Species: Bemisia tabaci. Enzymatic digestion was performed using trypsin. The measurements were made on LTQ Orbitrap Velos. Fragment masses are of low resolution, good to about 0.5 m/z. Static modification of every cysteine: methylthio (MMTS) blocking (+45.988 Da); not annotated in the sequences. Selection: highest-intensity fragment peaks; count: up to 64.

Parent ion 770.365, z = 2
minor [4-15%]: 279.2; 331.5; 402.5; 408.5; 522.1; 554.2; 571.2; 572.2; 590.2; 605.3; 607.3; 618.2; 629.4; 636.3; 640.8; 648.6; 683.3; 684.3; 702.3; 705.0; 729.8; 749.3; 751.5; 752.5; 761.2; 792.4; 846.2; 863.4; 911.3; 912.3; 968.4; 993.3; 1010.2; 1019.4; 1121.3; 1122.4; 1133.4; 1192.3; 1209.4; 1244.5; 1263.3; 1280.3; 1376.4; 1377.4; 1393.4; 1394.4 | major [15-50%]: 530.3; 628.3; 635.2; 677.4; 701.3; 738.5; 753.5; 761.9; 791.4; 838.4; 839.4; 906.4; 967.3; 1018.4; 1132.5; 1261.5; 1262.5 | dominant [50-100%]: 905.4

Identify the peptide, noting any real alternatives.
MM[+15.9949]ENINNFQAAIK
Reliability: 90%
Not ruled out: M[+15.9949]MENINNFQAAIK [10%]
Positional isomers that this scan does not fully resolve.

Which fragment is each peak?
b2 = 279.2; b4 = 522.1; y5 = 530.3; a5 = 607.3; b5-NH3 = 618.2; b5 = 635.2; b5 isotope = 636.3; y6 = 677.4; y12++ = 705.0; b6 = 749.3; prec-H2O++ = 761.2; y7 = 791.4; y7 isotope = 792.4; b7-NH3 = 846.2; b7 = 863.4; y8 = 905.4; y8 isotope = 906.4; b8-NH3 = 993.3; b8 = 1010.2; y9 = 1018.4; y9 isotope = 1019.4; b9-NH3 = 1121.3; b9-NH3 isotope = 1122.4; y10 = 1132.5; y10 isotope = 1133.4; b10-NH3 = 1192.3; b10 = 1209.4; y11-NH3 = 1244.5; y11 = 1261.5; b11 = 1280.3; b12-NH3 = 1376.4; b12-NH3 isotope = 1377.4; b12 = 1393.4; b12 isotope = 1394.4